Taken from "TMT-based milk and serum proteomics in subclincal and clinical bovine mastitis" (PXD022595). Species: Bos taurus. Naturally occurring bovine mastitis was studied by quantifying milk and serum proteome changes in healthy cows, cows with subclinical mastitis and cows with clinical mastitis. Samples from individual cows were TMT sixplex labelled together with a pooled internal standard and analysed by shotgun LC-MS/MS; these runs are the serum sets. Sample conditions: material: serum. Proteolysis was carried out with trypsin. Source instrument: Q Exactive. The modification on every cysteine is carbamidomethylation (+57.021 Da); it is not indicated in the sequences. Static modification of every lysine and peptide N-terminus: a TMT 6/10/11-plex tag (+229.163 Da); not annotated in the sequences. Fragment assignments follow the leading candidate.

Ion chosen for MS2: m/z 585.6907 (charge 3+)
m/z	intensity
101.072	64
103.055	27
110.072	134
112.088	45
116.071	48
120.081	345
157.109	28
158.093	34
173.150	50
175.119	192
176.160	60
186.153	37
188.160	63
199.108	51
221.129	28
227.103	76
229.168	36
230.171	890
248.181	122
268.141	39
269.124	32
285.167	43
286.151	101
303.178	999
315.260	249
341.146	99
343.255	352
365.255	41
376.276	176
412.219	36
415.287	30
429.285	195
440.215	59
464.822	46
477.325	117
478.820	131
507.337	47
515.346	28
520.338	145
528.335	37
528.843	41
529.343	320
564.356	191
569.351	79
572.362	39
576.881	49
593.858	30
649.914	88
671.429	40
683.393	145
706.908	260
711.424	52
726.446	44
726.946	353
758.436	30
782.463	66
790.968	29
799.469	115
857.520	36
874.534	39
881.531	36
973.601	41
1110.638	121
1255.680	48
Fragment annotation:
* 101.072 = immonium Q
* 112.088 = immonium R-NH3
* 157.109 = y1-H2O
* 158.093 = y1-NH3
* 175.119 = y1
* 199.108 = internal-PE-CO
* 227.103 = internal-PE
* 230.171 = cleaved tag
* 285.167 = y2-H2O
* 286.151 = y2-NH3
* 303.178 = y2
* 315.260 = a1
* 341.146 = internal-PEN
* 343.255 = b1
* 440.215 = internal-PENV
* 569.351 = b3
* 572.362 = internal-VKD
* 593.858 = y8^2
* 671.429 = internal-VVKD
* 683.393 = b4
* 706.908 = y10^2
* 726.946 = b9^2
* 758.436 = y4-NH3
* 782.463 = b5
* 874.534 = y5
* 881.531 = b6
* 973.601 = y6
First choice: LPENVVVKDQR
Assignment confidence: firm
Modified residues: only the fixed ones
Error: +2.7 ppm
Explained intensity: 58%
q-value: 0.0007
Measured neutral mass: 1754.050 Da
Termini: one end was not made by the enzyme
Order not fixed by the main ion series: P2-E3, V7-D9